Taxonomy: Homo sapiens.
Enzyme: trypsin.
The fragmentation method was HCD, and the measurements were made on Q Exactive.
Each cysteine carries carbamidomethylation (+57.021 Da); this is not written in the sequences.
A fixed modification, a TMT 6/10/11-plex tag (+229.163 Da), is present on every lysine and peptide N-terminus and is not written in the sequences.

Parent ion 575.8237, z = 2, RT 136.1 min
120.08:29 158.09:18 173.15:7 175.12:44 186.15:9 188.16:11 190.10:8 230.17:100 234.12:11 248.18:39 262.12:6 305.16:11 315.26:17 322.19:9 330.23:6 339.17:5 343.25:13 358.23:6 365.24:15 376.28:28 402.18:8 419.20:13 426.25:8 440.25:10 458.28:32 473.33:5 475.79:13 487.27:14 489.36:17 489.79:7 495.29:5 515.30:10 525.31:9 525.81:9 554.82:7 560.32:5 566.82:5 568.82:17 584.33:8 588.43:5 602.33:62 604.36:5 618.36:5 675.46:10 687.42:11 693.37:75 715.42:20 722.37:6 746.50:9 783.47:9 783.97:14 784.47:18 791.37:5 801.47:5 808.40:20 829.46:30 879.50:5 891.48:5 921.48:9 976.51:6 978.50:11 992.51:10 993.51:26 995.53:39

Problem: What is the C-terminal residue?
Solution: Arginine [R].

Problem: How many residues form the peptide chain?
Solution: Number of residues: 8.

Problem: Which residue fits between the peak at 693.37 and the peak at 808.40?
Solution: The difference is 115.03, which corresponds to aspartate (D), residue mass 115.03.

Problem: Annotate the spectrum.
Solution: 175.12 = y1; 322.19 = y2; 693.37 = y6; 808.40 = y7; 343.25 = b1; 458.28 = b2; 515.30 = b3; 602.33 = b4; 715.42 = b5; 829.46 = b6; 158.09 = y1-NH3; 305.16 = y2-NH3; 419.20 = y3-NH3; 791.37 = y7-NH3; 584.33 = b4-H2O; 315.26 = a1; 687.42 = a5; 801.47 = a6; 566.82 = parent-H2O++; 234.12 = internal NF-CO; 262.12 = internal NF; 120.08 = imm F; 230.17 = intact tag

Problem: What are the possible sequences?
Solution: LDGSINFR (very strong, 99%)

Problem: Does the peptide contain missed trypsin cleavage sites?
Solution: No.

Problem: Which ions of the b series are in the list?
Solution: b1, b2, b3, b4, b5 and b6.